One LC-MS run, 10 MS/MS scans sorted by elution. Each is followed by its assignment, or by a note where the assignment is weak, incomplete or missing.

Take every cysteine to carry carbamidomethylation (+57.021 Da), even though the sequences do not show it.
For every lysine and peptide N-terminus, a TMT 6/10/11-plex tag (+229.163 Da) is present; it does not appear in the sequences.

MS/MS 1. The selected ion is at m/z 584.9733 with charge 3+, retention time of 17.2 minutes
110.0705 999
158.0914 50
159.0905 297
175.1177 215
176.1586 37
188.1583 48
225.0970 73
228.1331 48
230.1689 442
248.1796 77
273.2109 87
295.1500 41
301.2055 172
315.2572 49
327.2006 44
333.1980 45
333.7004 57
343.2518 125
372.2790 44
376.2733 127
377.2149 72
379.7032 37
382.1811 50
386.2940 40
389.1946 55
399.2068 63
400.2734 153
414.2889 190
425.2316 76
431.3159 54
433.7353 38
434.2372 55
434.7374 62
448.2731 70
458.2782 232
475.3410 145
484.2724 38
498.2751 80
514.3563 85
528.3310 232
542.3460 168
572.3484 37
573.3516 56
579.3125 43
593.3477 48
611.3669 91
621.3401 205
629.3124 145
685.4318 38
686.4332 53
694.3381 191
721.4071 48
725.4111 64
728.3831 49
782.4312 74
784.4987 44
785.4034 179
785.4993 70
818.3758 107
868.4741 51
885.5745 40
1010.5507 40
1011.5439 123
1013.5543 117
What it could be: {"LAQS[Dehydrated]NGWGVMVSHR": "90%"}
Calculated monoisotopic mass: 1751.9092 Da | Matched intensity: 51%
Fragment annotation:
ion	m/z
y_1+	175.1177
y_3+	399.2068
y_4+	498.2751
y_5+	629.3124
y_6+	728.3831
y_7+	785.4034
b_1+	343.2518
b_2+	414.2889
b_3+	542.3460
b_4+	611.3669
b_5+	725.4111
b_6+	782.4312
y_1-NH3+	158.0914
y_2-NH3+	295.1500
y_3-NH3+	382.1811
a_1+	315.2572
a_2+	386.2940
a_3+	514.3563
int(SH)	225.0970
imm. H	110.0705
imm. W	159.0905
intact tag	230.1689

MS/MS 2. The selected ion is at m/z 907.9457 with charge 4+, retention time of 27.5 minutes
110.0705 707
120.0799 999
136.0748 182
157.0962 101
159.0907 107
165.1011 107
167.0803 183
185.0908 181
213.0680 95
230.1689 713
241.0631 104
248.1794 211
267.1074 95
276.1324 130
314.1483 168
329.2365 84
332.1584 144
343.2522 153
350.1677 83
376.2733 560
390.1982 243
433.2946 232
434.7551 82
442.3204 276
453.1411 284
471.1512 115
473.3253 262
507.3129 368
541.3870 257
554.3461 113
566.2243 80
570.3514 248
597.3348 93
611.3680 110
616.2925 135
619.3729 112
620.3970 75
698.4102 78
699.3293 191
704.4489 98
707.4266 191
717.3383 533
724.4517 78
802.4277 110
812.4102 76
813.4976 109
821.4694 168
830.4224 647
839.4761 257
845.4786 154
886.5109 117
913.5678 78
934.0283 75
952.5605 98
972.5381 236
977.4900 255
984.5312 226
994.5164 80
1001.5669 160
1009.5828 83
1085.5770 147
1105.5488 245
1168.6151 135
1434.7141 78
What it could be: {"CPETLFQPSFIGMESAGIHET[Dehydrated]TYNSIMK": "80%", "CPETLFQPSFIGMESAGIHETT[Dehydrated]YNSIMK": "5%"}
The peaks do not settle the modification site.
Fragment annotation (best match):
ion	m/z
y_1+	376.2733
y_2+	507.3129
y_3+	620.3970
y_4+	707.4266
y_5+	821.4694
y_6+	984.5312
y_7+	1085.5770
y_8+	1168.6151
y_10+	1434.7141
b_1+	390.1982
b_3+	616.2925
b_4+	717.3383
b_5+	830.4224
b_6+	977.4900
b_7+	1105.5488
b_4-H2O+	699.3293
b_5-H2O+	812.4102
a_5+	802.4277
int(PS-CO)	157.0962
int(PS-H2O)	167.0803
int(PS)	185.0908
int(HE)	267.1074
int(FQ)	276.1324
int(PSF-H2O)	314.1483
int(PSF)	332.1584
imm. H	110.0705
imm. F	120.0799
imm. Y	136.0748
intact tag	230.1689

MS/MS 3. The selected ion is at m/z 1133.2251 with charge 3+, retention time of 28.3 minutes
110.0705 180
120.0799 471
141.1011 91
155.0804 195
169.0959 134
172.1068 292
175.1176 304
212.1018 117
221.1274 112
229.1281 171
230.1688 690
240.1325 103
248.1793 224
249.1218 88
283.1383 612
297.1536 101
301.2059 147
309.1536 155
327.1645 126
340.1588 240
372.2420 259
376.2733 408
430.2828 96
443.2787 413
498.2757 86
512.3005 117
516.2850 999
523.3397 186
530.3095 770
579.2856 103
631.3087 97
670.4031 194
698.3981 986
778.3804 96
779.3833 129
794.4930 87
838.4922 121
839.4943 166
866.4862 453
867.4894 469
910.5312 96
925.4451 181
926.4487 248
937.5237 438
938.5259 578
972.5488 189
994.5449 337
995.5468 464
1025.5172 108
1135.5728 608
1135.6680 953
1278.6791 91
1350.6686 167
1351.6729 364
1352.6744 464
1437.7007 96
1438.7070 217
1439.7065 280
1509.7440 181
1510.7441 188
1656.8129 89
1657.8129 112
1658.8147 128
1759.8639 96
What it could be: {"AAASPAPAAGPGQMSFTFASPTQVFFDGANVR": "90%"}
Calculated monoisotopic mass: 3396.6764 Da | Matched intensity: 53%
Fragment annotation:
ion	m/z
y_1+	175.1176
y_5+	516.2850
y_6+	631.3087
y_7+	778.3804
y_8+	925.4451
y_12+	1350.6686
y_13+	1437.7007
b_1+	301.2059
b_2+	372.2420
b_3+	443.2787
b_4+	530.3095
b_6+	698.3981
b_8+	866.4862
b_9+	937.5237
b_10+	994.5449
b_4-H2O+	512.3005
a_6+	670.4031
a_8+	838.4922
int(GPG)	212.1018
int(APA)	240.1325
int(PGQ)	283.1383
int(PAAG)	297.1536
int(PTQ-H2O)	309.1536
int(PTQ)	327.1645
int(GPGQ)	340.1588
imm. F	120.0799
intact tag	230.1688
b_8+ isotope	867.4894

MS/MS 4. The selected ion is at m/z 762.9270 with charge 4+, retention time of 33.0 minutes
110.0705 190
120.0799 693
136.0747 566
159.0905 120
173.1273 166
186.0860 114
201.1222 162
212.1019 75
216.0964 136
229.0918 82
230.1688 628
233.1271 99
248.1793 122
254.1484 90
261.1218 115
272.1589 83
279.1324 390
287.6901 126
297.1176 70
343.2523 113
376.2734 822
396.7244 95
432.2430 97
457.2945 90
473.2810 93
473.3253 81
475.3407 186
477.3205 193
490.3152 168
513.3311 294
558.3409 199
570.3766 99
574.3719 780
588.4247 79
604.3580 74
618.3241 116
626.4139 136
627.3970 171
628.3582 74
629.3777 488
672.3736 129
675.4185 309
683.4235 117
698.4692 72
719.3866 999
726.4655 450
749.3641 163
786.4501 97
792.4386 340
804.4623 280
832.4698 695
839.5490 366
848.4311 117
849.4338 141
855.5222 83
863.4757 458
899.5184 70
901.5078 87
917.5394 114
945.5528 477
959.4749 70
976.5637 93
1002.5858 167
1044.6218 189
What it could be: {"FGGIDILVNNASAISLTNTLETPTK selected as M+1": "90%"}
Calculated monoisotopic mass: 3046.6956 Da | Matched intensity: 50%
Fragment annotation:
ion	m/z
y_1+	376.2734
y_2+	477.3205
y_3+	574.3719
y_3++	287.6901
y_4+	675.4185
y_5+	804.4623
y_6+	917.5394
b_4+	604.3580
b_5+	719.3866
b_6+	832.4698
b_7+	945.5528
b_8+	1044.6218
y_5-H2O+	786.4501
int(IS-CO)	173.1273
int(NA)	186.0860
int(IS)	201.1222
int(TN)	216.0964
int(NN)	229.0918
int(SAI-H2O)	254.1484
int(SAI)	272.1589
imm. F	120.0799
intact tag	230.1688

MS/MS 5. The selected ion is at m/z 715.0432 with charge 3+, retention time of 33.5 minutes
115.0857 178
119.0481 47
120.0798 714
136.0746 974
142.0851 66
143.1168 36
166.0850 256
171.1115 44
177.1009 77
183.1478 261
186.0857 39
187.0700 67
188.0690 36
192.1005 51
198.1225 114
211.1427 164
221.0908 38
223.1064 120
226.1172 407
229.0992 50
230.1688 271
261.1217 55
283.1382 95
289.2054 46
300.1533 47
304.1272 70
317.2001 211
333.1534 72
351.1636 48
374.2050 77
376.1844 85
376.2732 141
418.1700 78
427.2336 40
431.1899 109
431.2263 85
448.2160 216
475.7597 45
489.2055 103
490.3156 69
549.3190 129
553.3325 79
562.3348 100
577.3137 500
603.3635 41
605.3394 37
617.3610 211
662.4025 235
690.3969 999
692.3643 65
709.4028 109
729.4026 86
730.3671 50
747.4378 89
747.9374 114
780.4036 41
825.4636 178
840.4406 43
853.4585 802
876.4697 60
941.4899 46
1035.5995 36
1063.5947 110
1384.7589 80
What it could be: {"SPYLYPLYGLGELPQGF": "99%"}
Calculated monoisotopic mass: 2142.1240 Da | Matched intensity: 76%
Fragment annotation:
ion	m/z
y_1+	166.0850
y_2+	223.1064
y_3+	351.1636
y_4+	448.2160
b_1+	317.2001
b_3+	577.3137
b_4+	690.3969
b_5+	853.4585
b_7+	1063.5947
y_3-H2O+	333.1534
y_4-NH3+	431.1899
a_1+	289.2054
a_3+	549.3190
a_4+	662.4025
a_5+	825.4636
a_7+	1035.5995
int(GL-CO)	143.1168
int(GL)	171.1115
int(PL-CO)	183.1478
int(QG)	186.0857
int(GE)	187.0700
int(PQ-CO)	198.1225
int(PL)	211.1427
int(YG)	221.0908
int(PQ)	226.1172
int(PY)	261.1217
int(PQG)	283.1382
int(LGE)	300.1533
int(PYL)	374.2050
int(PLYG)	431.2263
imm. F	120.0798
imm. Y	136.0746
intact tag	230.1688

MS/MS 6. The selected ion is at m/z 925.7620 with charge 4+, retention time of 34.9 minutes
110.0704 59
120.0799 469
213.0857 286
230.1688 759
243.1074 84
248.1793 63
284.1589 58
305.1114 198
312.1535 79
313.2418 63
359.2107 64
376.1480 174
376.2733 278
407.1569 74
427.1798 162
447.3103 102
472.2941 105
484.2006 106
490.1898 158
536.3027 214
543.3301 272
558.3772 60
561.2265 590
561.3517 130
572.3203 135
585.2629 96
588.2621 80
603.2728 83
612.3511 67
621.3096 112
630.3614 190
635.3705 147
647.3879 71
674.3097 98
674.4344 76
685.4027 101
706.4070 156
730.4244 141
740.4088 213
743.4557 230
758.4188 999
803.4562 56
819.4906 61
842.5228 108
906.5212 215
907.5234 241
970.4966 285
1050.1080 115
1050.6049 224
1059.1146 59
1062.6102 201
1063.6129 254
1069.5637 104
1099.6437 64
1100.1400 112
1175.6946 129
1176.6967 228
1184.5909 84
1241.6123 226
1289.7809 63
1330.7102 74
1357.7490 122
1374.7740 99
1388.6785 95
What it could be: none found

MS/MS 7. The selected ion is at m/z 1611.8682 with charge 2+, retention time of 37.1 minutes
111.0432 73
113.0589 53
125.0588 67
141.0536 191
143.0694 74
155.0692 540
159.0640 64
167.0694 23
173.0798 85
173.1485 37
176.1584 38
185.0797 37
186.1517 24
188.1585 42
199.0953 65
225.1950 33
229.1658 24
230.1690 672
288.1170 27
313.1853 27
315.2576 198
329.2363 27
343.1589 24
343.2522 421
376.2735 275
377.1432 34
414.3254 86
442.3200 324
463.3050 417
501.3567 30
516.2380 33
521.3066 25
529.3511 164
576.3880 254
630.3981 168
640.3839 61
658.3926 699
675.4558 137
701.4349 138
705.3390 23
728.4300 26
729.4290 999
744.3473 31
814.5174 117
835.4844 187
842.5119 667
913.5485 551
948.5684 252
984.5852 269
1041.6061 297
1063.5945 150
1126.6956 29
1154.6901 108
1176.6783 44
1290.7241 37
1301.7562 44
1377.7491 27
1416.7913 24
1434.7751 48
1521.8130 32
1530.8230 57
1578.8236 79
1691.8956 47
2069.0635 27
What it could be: {"LVSEAIAAGIFNDLGSGSNIDLCVISK selected as M+1": "99%"}
Calculated monoisotopic mass: 3220.7419 Da | Matched intensity: 83%
Fragment annotation:
ion	m/z
y_1+	376.2735
y_2+	463.3050
y_3+	576.3880
y_4+	675.4558
y_5+	835.4844
y_6+	948.5684
y_7+	1063.5945
y_8+	1176.6783
y_9+	1290.7241
y_10+	1377.7491
y_11+	1434.7751
y_12+	1521.8130
y_13+	1578.8236
y_14+	1691.8956
b_1+	343.2522
b_2+	442.3200
b_3+	529.3511
b_4+	658.3926
b_5+	729.4290
b_6+	842.5119
b_7+	913.5485
b_8+	984.5852
b_9+	1041.6061
b_10+	1154.6901
b_11+	1301.7562
b_13+	1530.8230
b_4-H2O+	640.3839
a_1+	315.2576
a_2+	414.3254
a_3+	501.3567
a_4+	630.3981
a_5+	701.4349
a_6+	814.5174
a_10+	1126.6956
int(SEA)	288.1170
int(IAAG)	313.1853
int(NDL)	343.1589
int(FND)	377.1432
intact tag	230.1690

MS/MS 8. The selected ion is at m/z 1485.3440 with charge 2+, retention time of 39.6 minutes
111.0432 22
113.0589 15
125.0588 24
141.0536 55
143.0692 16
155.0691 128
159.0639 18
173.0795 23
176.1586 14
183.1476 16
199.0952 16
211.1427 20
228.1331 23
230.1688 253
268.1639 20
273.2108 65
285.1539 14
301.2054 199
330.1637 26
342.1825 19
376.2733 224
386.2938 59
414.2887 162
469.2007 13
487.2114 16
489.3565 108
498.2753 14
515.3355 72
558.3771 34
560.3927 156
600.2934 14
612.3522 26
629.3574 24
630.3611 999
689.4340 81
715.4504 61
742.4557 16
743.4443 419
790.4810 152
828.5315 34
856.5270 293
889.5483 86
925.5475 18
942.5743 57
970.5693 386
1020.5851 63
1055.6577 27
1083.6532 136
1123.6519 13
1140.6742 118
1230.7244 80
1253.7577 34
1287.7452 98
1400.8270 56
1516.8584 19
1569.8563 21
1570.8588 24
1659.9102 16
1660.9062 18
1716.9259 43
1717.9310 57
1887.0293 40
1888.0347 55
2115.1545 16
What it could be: {"AITDIINIGIGGSDLGPLMVTEALK": "99%"}
Calculated monoisotopic mass: 2968.6924 Da | Matched intensity: 91%
Fragment annotation:
ion	m/z
y_1+	376.2733
y_2+	489.3565
y_3+	560.3927
y_4+	689.4340
y_5+	790.4810
y_6+	889.5483
y_7+	1020.5851
y_9+	1230.7244
y_10+	1287.7452
y_11+	1400.8270
y_14+	1659.9102
y_15+	1716.9259
y_17+	1887.0293
b_1+	301.2054
b_2+	414.2887
b_3+	515.3355
b_4+	630.3611
b_5+	743.4443
b_6+	856.5270
b_7+	970.5693
b_8+	1083.6532
b_9+	1140.6742
b_10+	1253.7577
b_14+	1569.8563
b_4-H2O+	612.3522
b_9-NH3+	1123.6519
a_1+	273.2108
a_2+	386.2938
a_5+	715.4504
a_6+	828.5315
a_7+	942.5743
a_8+	1055.6577
int(PL-CO)	183.1476
int(PL)	211.1427
int(IN)	228.1331
int(LGP)	268.1639
int(NIG)	285.1539
int(ITD)	330.1637
int(PLM)	342.1825
intact tag	230.1688
b_14+ isotope	1570.8588
y_14+ isotope	1660.9062
y_15+ isotope	1717.9310
y_17+ isotope	1888.0347

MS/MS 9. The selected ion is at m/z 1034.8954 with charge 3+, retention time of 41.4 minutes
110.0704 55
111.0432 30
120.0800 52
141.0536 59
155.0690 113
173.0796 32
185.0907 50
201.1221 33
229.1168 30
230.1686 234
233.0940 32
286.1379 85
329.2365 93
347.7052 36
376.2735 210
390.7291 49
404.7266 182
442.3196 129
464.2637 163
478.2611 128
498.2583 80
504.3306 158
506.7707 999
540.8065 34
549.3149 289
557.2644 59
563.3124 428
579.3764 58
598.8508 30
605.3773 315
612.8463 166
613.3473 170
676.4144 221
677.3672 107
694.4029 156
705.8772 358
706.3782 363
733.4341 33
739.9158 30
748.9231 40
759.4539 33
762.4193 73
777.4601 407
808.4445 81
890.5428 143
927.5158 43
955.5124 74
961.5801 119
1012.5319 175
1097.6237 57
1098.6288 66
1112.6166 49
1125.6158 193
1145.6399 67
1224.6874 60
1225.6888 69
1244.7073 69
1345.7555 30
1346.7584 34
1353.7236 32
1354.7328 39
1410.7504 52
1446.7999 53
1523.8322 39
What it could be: {"VIHDNFGIMEGLM[Oxidation]TTVHAITATQK selected as M+1": "70%", "VIHDNFGIM[Oxidation]EGLMTTVHAITATQK selected as M+1": "15%"}
The peaks do not settle the modification site.
Fragment annotation (best match):
ion	m/z
y_1+	376.2735
y_2+	504.3306
y_3+	605.3773
y_4+	676.4144
y_5+	777.4601
y_6+	890.5428
y_7+	961.5801
y_8+	1098.6288
b_1+	329.2365
b_2+	442.3196
b_3+	579.3764
b_4+	694.4029
b_4++	347.7052
b_5+	808.4445
b_5++	404.7266
b_6+	955.5124
b_6++	478.2611
b_7+	1012.5319
b_7++	506.7707
b_8+	1125.6158
b_8++	563.3124
y_5-H2O+	759.4539
b_7-NH3++	498.2583
a_6+	927.5158
a_8+	1097.6237
int(TV)	201.1221
imm. H	110.0704
imm. F	120.0800
intact tag	230.1686

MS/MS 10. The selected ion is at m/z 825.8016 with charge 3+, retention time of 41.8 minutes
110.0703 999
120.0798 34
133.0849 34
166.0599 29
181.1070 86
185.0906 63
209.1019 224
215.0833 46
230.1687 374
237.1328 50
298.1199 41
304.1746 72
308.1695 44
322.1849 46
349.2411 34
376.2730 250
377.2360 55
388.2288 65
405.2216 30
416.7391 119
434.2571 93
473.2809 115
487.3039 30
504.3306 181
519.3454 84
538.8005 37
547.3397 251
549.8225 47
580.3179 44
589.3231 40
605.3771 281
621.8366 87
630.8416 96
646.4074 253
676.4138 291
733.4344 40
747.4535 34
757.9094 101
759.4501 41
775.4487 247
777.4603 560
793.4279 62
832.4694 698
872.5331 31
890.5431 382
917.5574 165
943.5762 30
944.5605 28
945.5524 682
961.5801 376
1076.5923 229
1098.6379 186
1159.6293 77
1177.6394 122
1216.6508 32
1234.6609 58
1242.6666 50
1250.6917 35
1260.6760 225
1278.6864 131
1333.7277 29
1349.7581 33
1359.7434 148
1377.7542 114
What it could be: {"FGIVEGLMTTVHAITATQK": "99%"}
Calculated monoisotopic mass: 2474.3973 Da | Matched intensity: 88%
Fragment annotation:
ion	m/z
y_1+	376.2730
y_2+	504.3306
y_3+	605.3771
y_4+	676.4138
y_5+	777.4603
y_6+	890.5431
y_7+	961.5801
y_8+	1098.6379
y_8++	549.8225
b_1+	377.2360
b_2+	434.2571
b_3+	547.3397
b_4+	646.4074
b_5+	775.4487
b_6+	832.4694
b_7+	945.5524
b_8+	1076.5923
b_9+	1177.6394
b_10+	1278.6864
b_11+	1377.7542
b_12++	757.9094
b_13++	793.4279
y_2-NH3+	487.3039
y_5-H2O+	759.4501
y_6-H2O+	872.5331
y_7-H2O+	943.5762
y_7-NH3+	944.5605
b_9-H2O+	1159.6293
b_10-H2O+	1260.6760
b_11-H2O+	1359.7434
a_1+	349.2411
a_3+	519.3454
a_5+	747.4535
a_7+	917.5574
a_10+	1250.6917
a_11+	1349.7581
int(HA-CO)	181.1070
int(HA)	209.1019
int(VH)	237.1328
int(VHA)	308.1695
int(HAI)	322.1849
imm. H	110.0703
imm. F	120.0798
intact tag	230.1687

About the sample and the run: Proteins were proteolysed with trypsin. Fragmentation type: HCD.